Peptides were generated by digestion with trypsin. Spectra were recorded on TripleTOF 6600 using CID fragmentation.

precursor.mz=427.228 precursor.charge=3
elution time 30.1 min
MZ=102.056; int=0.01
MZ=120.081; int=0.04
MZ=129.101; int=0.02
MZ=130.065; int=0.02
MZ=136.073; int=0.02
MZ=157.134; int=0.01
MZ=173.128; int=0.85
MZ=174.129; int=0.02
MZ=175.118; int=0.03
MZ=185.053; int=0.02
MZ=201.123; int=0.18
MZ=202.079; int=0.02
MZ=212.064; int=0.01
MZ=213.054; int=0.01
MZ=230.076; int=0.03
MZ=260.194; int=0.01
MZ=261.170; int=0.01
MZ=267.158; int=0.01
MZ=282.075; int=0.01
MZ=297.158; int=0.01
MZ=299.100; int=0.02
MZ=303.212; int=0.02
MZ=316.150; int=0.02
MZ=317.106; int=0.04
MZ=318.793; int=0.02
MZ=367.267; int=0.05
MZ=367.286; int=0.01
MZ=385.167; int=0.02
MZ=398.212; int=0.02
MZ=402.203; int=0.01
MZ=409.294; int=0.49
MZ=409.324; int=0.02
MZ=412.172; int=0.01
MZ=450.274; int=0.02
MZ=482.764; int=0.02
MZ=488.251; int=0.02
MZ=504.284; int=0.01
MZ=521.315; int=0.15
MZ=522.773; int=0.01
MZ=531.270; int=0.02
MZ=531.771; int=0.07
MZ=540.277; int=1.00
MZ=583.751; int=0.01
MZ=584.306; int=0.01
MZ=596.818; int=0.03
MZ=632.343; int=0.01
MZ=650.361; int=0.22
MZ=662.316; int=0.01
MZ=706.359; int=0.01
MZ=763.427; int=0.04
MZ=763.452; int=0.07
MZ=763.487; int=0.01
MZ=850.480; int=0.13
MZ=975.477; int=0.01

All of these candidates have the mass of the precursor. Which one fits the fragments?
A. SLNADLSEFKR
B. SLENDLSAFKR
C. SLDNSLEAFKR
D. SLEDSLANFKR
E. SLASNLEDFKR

C, which is SLDNSLEAFKR.

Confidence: 99%
Fragment annotation: 540.277 -> y9++, 173.128 -> a2+, 650.361 -> y5+, 201.123 -> b2+, 521.315 -> y4+, 850.480 -> y7+, 763.452 -> y6+, 317.106 -> internal DNS, 120.081 -> imm. F, 175.118 -> y1+, 230.076 -> internal DN, 596.818 -> y10++, 299.100 -> internal DNS-H2O, 482.764 -> y8++, 303.212 -> y2+, 316.150 -> b3+, 398.212 -> y10+++, 531.270 -> y9-H2O++, 102.056 -> imm. E, 632.343 -> y5-H2O+